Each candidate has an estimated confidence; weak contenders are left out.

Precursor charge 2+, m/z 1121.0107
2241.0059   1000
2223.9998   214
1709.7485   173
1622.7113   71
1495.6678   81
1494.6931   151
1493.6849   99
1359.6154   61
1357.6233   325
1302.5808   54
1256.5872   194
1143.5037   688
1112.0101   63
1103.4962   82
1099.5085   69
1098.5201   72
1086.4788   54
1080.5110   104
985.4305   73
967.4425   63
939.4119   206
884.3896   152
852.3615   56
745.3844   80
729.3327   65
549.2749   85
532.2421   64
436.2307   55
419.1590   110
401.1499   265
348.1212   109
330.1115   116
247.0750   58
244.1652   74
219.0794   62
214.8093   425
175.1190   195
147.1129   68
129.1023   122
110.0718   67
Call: DMTALSGAHTIGFSQC(+57.02)QNFR (confident, 99%)
Formula: C94H145N29O31S2
Monoisotopic mass: 2240.0103 Da
Intensity explained: 71%
Bonds covered: 13 of 19
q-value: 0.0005
Protein match: Peroxidase (LOC100843065, I1HZ52)
Organism: Brachypodium distachyon
Order not shown by the fragments: D1-M2, S6-A8, Q15-Q17, N18-F19
Peaks accounted for:
prec+: 2241.0059
y9+: 1143.5037
y11+: 1357.6233
b4-H2O+: 401.1499
y7+: 939.4119
y1+: 175.1190
y10+: 1256.5872
b9+: 884.3896
y12+: 1494.6931
b3-H2O+: 330.1115
b4+: 419.1590
b3+: 348.1212
b11-H2O+: 1080.5110
b10+: 985.4305
b11+: 1098.5201
imm H: 110.0718
b8-H2O+: 729.3327
b5+: 532.2421
b10-H2O+: 967.4425
prec-H2O++: 1112.0101
a2+: 219.0794
b2+: 247.0750
y6+: 852.3615
y3+: 436.2307
y8+: 1086.4788

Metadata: Biological source: Brachypodium distachyon. Conditions of this sample: material: leaf; health: healthy; extract: co-immunoprecipitation eluate, in-gel trypsin digest. The proteins had been digested by trypsin. Instrument for these spectra: Q Exactive HF. Multiply charged fragments may be listed at their singly charged m/z, since the data were charge-deconvoluted.